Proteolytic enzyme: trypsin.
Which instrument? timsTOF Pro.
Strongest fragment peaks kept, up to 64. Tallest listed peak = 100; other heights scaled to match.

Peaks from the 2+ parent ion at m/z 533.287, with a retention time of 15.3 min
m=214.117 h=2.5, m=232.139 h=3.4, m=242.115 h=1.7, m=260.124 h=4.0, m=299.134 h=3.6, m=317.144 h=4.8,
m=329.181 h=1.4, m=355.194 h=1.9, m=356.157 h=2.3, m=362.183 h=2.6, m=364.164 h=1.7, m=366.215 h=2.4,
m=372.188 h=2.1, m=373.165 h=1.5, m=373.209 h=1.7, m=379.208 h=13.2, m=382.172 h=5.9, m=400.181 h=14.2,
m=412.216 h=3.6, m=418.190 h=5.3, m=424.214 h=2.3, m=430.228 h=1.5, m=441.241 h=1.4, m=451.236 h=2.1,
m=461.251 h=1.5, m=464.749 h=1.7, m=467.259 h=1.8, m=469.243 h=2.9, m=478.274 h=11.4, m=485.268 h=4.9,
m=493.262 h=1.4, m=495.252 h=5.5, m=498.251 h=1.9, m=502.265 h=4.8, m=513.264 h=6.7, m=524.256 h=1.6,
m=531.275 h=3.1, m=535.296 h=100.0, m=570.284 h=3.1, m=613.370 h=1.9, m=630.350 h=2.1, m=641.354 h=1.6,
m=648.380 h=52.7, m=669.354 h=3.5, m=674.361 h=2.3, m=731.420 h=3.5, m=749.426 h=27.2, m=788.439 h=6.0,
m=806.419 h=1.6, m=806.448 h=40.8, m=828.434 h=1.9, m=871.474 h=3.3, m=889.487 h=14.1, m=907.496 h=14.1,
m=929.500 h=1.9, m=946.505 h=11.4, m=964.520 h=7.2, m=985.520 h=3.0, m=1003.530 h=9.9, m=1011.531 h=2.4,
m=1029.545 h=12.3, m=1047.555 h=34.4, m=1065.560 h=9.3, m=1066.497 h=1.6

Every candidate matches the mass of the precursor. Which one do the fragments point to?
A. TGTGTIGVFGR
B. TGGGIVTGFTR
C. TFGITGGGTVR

A.

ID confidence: near certain
Peak identities: y2 (232.139); b3-18 (242.115); b3 (260.124); b4-18 (299.134); b4 (317.144); internal-GTIG (329.181); y3-17 (362.183); y7-18^2+ (366.215); internal-TGTI (373.209); y3 (379.208); b5-18 (400.181); b5 (418.190); y4-17 (461.251); y4 (478.274); b6-18 (513.264); b6 (531.275); y5 (535.296); b7-18 (570.284); y6 (648.380); b8-18 (669.354); y7-18 (731.420); y7 (749.426); y8-18 (788.439); y8 (806.448); y9-18 (889.487); y9 (907.496); y10-18 (946.505); y10 (964.520); parent (1065.560)